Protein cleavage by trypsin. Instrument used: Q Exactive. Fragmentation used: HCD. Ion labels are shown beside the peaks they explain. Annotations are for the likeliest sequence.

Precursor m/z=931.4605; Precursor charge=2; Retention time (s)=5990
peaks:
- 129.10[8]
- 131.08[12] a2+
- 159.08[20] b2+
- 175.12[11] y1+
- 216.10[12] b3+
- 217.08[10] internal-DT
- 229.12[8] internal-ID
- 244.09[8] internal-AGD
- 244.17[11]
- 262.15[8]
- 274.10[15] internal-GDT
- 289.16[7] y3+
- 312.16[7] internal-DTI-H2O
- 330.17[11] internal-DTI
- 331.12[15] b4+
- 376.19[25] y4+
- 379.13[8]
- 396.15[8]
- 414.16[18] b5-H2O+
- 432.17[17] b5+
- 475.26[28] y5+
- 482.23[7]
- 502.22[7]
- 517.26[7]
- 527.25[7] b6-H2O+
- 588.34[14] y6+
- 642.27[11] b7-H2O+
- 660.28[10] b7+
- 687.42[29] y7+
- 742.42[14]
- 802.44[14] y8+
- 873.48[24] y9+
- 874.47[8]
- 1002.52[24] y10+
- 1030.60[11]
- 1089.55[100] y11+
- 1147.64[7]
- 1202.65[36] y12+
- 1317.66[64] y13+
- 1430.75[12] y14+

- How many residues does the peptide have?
  19 residues.

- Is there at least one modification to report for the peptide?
  No reportable modification.

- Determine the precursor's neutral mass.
  Computed: 1860.906 Da. Method: (m/z − 1.00728) × 2.

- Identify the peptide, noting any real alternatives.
  SAGDTIDISEADVIVSGGR, very strong, 99%